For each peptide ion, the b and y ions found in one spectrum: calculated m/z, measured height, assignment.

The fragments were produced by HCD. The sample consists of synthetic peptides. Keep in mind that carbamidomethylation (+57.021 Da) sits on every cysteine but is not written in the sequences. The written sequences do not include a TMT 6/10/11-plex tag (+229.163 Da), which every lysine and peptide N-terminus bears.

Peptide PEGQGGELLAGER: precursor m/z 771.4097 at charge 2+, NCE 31
175.1190; 100 "y1"
304.1616; 5 "y2"
327.2230; 3 "b1"
361.1830; 16 "y3"
432.2201; 22 "y4"
456.2656; 69 "b2"
513.2870; 20 "b3"
545.3042; 13 "y5"
641.3456; 35 "b4"
658.3882; 45 "y6"
698.3671; 14 "b5"
755.3885; 20 "b6"

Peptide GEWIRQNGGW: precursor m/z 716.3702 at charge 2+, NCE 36
205.0972; 30 "y1"
262.1186; 16 "y2"
287.1917; 17 "b1"
319.1401; 5 "y3"
416.2343; 59 "b2"
436.2530; 25 "b5^2+"
500.2823; 6 "b6^2+"
557.3038; 12 "b7^2+"
561.2416; 6 "y5"
585.8145; 11 "b8^2+"
602.3136; 100 "b3"
614.3253; 25 "b9^2+"
715.3976; 75 "b4"
717.3427; 19 "y6"
830.4268; 25 "y7"
871.4988; 13 "b5"
999.5573; 8 "b6"
1016.5061; 59 "y8"
1145.5487; 14 "y9"
1227.6432; 4 "b9"

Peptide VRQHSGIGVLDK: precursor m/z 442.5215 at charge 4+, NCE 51
243.1735; 7 "b2^2+"
279.8346; 2 "b5^3+"
298.8418; 3 "b6^3+"
307.2028; 7 "b3^2+"
329.2386; 9 "b1"
375.7322; 20 "b4^2+"
376.2757; 100 "y1"
419.2483; 30 "b5^2+"
447.7590; 95 "b6^2+"
485.3397; 11 "b2"
491.3027; 95 "y2"
504.3010; 16 "b7^2+"
532.8118; 15 "b8^2+"
604.3867; 13 "y3"
613.3983; 5 "b3"
750.4572; 3 "b4"
894.5107; 5 "b6"
1064.6162; 1 "b8"

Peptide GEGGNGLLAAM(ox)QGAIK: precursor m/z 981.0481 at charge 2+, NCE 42
287.1917; 17 "b1"
376.2757; 100 "y1"
416.2343; 29 "b2"
473.2557; 11 "b3"
489.3598; 24 "y2"
530.2772; 12 "b4"
560.3969; 13 "y3"
574.3390; 2 "y9^2+"
617.4184; 22 "y4"
644.3201; 26 "b5"
701.3416; 59 "b6"
745.4769; 9 "y5"
814.4257; 61 "b7"
927.5097; 36 "b8"
998.5468; 28 "b9"
1069.5840; 14 "b10"

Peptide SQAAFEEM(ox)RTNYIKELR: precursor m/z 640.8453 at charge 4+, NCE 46
175.1190; 98 "y1"
288.2030; 100 "y2"
317.2022; 33 "b1"
387.7554; 5 "y4^2+"
444.2974; 3 "y5^2+"
445.2608; 83 "b2"
474.6190; 4 "y9^3+"
516.2979; 97 "b3"
525.8291; 7 "y6^2+"
582.8505; 22 "y7^2+"
587.3350; 93 "b4"
633.3744; 12 "y8^2+"
734.4034; 29 "b5"
774.5035; 4 "y4"
863.4460; 22 "b6"
992.4886; 10 "b7"
1050.6509; 3 "y6"
1164.6938; 3 "y7"
1265.7415; 4 "y8"

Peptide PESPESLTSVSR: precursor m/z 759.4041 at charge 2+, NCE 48
175.1190; 100 "y1"
262.1510; 26 "y2"
327.2230; 4 "b1"
361.2194; 12 "y3"
448.2514; 19 "y4"
456.2656; 88 "b2"
488.2589; 2 "y9^2+"
543.2976; 88 "b3"
549.2991; 10 "y5"
640.3503; 2 "b4"
662.3832; 6 "y6"
749.4152; 21 "y7"
769.3929; 44 "b5"
856.4250; 38 "b6"
878.4578; 3 "y8"
969.5090; 7 "b7"
975.5106; 11 "y9"
1062.5426; 10 "y10"
1191.5852; 2 "y11"
1343.6892; 4 "b11"